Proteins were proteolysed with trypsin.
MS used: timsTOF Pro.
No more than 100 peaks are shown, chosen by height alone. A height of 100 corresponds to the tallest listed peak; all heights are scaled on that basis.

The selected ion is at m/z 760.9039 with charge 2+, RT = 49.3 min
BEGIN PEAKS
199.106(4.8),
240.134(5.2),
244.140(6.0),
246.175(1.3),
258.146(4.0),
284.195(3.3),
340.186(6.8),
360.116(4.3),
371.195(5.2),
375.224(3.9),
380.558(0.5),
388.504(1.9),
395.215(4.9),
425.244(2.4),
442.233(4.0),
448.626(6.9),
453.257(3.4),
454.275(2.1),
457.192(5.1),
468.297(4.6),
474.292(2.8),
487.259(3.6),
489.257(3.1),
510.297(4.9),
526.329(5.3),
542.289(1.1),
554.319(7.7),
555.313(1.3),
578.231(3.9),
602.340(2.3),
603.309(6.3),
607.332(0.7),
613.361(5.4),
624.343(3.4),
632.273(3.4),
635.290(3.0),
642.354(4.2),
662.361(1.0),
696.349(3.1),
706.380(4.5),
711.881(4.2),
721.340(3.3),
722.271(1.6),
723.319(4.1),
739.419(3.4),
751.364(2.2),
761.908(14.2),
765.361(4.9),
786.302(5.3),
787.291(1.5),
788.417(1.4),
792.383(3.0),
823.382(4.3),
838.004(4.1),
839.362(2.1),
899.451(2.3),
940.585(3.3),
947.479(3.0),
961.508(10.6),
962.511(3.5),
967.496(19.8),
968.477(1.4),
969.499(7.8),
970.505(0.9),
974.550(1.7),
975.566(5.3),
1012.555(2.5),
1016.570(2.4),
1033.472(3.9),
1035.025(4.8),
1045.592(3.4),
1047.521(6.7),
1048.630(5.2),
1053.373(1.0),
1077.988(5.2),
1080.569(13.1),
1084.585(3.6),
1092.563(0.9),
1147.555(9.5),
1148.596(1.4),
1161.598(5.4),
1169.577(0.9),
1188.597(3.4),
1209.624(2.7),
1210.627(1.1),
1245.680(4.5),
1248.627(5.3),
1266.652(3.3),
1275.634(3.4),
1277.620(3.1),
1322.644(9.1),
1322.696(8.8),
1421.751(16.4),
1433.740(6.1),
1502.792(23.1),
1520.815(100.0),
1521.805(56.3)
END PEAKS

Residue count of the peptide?
13 residues long.

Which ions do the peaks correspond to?
199.106: b2 | 284.195: a3 | 375.224: y3 | 474.292: y4 | 554.319: b5 | 602.340: y5 | 788.417: b7 | 967.496: y8 | 1047.521: b9 | 1080.569: y9 | 1209.624: y10 | 1210.627: y10 iso1 | 1275.634: b11 | 1322.696: y11

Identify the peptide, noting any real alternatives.
TPLELSFMQVEKV [99%]

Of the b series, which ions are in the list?
b2, b5, b7, b9 and b11.

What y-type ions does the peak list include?
y3, y4, y5, y8, y9, y10 and y11.